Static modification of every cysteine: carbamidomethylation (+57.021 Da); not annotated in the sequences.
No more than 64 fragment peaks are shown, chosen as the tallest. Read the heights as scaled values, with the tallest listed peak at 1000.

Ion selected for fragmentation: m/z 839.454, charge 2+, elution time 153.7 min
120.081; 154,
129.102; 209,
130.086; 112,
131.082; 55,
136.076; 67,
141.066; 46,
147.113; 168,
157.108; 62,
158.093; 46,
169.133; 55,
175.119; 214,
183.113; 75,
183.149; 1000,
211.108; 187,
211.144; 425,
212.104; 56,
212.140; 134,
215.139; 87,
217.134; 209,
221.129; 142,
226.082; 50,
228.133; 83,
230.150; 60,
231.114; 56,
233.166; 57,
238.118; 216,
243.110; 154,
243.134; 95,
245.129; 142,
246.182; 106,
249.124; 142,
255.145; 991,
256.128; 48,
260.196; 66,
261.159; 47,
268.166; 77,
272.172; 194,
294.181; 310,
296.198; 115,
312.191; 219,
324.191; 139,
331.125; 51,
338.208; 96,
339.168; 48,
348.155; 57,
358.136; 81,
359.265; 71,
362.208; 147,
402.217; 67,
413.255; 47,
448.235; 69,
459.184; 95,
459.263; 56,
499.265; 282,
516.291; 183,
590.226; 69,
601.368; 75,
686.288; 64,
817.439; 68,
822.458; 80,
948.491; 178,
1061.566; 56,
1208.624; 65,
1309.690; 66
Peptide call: GTPITFLMTDNQIVK
Reliability: near certain, 99%
Modifications: none
Molecular formula: C75H124N18O23S
Monoisotopic mass: 1676.8807 Da
Share of listed intensity explained: 20%
Measured neutral mass: 1676.893 Da
Fragment assignments:
y1 147.113
y2 246.182
y3 359.265
y5 601.368
y7 817.439
y8 948.491
y9 1061.566
y10 1208.624
y11 1309.690
b3 256.128
y1-H2O 129.102
y1-NH3 130.086
b2-H2O 141.066
b3-H2O 238.118
a2 131.082
a3 228.133
Imm-F 120.081

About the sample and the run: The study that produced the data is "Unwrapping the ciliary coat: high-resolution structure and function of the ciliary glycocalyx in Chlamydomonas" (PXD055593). The sample analysed here came from Chlamydomonas reinhardtii. Sample details: strain: M32; genotype: wild type; material: isolated cilia. The proteins underwent trypsin digestion. How were the spectra acquired? On Q Exactive HF, using HCD.